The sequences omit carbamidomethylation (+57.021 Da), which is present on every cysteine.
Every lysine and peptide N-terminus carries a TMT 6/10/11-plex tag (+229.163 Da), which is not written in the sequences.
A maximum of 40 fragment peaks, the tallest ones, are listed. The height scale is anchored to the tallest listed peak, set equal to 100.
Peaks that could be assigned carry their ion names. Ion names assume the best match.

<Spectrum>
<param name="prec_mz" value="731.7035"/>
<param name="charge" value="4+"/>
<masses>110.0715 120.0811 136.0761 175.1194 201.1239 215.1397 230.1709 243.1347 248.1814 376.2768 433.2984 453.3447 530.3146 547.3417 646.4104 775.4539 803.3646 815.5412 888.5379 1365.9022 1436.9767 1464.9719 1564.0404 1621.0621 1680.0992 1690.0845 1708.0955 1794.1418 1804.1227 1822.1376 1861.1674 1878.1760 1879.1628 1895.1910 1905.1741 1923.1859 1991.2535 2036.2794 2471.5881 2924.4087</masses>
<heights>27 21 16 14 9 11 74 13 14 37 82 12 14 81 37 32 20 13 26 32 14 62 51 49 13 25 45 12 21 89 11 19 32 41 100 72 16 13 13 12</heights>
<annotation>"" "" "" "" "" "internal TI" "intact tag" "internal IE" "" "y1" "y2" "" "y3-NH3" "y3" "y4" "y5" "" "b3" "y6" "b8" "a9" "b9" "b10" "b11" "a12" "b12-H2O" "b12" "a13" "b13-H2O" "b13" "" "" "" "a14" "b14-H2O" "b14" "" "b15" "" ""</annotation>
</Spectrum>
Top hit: IKDRLPLAVVGSNTIIEVNGK, 99%
Precursor mass error: +0.4 ppm | Bond coverage: 14 of 20 | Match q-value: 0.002 | Residues whose order the peaks leave open: I1-D3, R4-A8

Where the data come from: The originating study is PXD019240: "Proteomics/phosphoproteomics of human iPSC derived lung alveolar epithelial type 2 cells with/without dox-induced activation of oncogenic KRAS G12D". Sample from Homo sapiens. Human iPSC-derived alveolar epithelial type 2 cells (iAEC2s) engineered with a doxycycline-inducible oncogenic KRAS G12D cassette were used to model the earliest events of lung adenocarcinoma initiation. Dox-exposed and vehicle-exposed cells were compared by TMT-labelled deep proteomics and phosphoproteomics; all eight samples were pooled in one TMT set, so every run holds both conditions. Recorded for this sample: strain: iPSC line with NKX2-1 GFP and SFTPC tdTomato reporters; material: iPSC-derived alveolar epithelial type 2 cells; genotype: doxycycline-inducible KRAS G12D in AAVS1; extract: whole proteome; tmt mix: doxycycline vs vehicle. Digestion: trypsin. The peptides were measured on Q Exactive HF-X. Multiply charged fragments may be listed at their singly charged m/z, since the data were charge-deconvoluted.